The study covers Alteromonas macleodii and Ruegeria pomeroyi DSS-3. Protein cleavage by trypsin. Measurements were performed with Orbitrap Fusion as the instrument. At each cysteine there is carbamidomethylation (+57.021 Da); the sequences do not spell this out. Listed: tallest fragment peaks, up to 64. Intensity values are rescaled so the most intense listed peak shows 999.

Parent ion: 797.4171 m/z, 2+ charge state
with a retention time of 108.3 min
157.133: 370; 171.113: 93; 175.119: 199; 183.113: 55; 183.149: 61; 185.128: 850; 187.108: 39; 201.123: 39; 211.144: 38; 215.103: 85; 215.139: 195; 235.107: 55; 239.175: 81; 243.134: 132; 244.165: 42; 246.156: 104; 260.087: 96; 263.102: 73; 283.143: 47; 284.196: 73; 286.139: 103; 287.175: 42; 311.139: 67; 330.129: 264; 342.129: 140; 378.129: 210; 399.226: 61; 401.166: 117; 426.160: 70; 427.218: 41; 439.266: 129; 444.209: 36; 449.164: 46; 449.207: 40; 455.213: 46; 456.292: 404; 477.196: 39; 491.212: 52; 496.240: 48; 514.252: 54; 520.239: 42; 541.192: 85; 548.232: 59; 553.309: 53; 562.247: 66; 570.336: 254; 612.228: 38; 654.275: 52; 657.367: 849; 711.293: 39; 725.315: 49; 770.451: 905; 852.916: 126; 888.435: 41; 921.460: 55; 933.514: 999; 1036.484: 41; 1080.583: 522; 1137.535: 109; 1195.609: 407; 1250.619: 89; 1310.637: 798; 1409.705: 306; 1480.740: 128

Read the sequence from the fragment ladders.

Precursor: m/z 797.4171; charge: 2+; neutral mass: 1592.820 Da.

y ladder (C-terminus first), start = water + proton (19.018):
y1 175.119: +156.101 = R
y2 246.156: +71.037 = A
y4 456.292: +210.136 = tentatively L/I + P, order unknown
y5 570.336: +114.044 = N
y6 657.367: +87.031 = S
y7 770.451: +113.084 = L/I
y8 933.514: +163.063 = Y
y9 1080.583: +147.069 = F
y10 1195.609: +115.026 = D
y11 1310.637: +115.028 = D
y12 1409.705: +99.068 = V
y13 1480.740: +71.035 = A
Subtracting the last y ion from MH+: 113.09 = L/I

b series (read from the N-terminus; start 1.007, a proton):
b2 185.128: +184.121 = tentatively A + L/I, order unknown
b3 284.196: +99.068 = V
b4 399.226: +115.030 = D
b5 514.252: +115.026 = D

From these steps alone: LAVDDFYLSN[gap 210.136]AR. Leu and Ile weigh the same, so both are written L.

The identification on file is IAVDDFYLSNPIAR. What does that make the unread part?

The gap of 210.136 is PI, calculated 210.137.
Calculated mass 1592.820 Da; observed 1592.820 Da.

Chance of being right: 0.99
Matched peaks: a2 at 157.133; AV internal at 171.113; y1 at 175.119; LS-H2O internal at 183.113; PI-CO internal at 183.149; b2 at 185.128; VD-CO internal at 187.108; LS internal at 201.123; PI internal at 211.144; VD internal at 215.103; DF-CO internal at 235.107; y2 at 246.156; DF internal at 263.102; FY-CO internal at 283.143; b3 at 284.196; AVD internal at 286.139; FY internal at 311.139; VDD internal at 330.129; DDF internal at 378.129; b4 at 399.226; AVDD internal at 401.166; y4-NH3 at 439.266; y4 at 456.292; VDDF internal at 477.196; b5-H2O at 496.240; b5 at 514.252; DDFY internal at 541.192; y5-NH3 at 553.309; y5 at 570.336; y6 at 657.367; y7 at 770.451; y8 at 933.514; y9 at 1080.583; y10 at 1195.609; y11 at 1310.637; y12 at 1409.705; y13 at 1480.740
Likely co-fragmented peptide: IESGDLAPEDILTDENMRFPK/3 at m/z 797.39, with b2 at 243.134; y2 at 244.165; y7 at 921.460; y8 at 1036.484; y9 at 1137.535; y10 at 1250.619